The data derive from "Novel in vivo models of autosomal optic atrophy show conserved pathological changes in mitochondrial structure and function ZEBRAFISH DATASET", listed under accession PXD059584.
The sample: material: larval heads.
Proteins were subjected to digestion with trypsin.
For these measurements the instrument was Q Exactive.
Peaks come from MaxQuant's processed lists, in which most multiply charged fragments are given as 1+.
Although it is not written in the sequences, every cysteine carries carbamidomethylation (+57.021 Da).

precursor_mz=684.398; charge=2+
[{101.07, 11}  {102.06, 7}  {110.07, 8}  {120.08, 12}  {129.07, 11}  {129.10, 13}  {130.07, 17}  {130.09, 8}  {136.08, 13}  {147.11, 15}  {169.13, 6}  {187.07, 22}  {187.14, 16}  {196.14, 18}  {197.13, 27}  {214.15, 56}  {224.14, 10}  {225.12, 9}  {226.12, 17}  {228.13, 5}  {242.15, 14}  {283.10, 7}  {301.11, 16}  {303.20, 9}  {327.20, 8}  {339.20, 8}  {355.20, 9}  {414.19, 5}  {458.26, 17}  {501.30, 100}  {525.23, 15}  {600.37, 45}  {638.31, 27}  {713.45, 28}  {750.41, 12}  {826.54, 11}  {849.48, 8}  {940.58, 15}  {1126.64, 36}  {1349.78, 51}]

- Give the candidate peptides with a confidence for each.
  QIGENLIVPTGVK (very strong)

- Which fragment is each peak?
  101.07: a1, 102.06: Imm-E, 129.10: y1-H2O, 130.09: y1-NH3, 147.11: y1, 169.13: int VP-CO, 187.07: int GE, 197.13: int VP, 214.15: a2, 224.14: b2-H2O, 225.12: b2-NH3, 228.13: int NL, 242.15: b2, 283.10: int GEN-H2O, 301.11: int GEN, 303.20: y3, 355.20: int VPTG, 501.30: y5, 525.23: b5-NH3, 600.37: y6, 638.31: b6-NH3, 713.45: y7, 750.41: b7-H2O, 826.54: y8, 849.48: b8-H2O, 940.58: y9, 1126.64: y11

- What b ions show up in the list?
  b2.

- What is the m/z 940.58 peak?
  The peak at m/z 940.58 comes from y9, that is, the last 9 residues (NLIVPTGVK), charge 1+.

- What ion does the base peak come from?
  m/z 501.30 is labelled y5, which refers to the last 5 residues (PTGVK), charge 1+.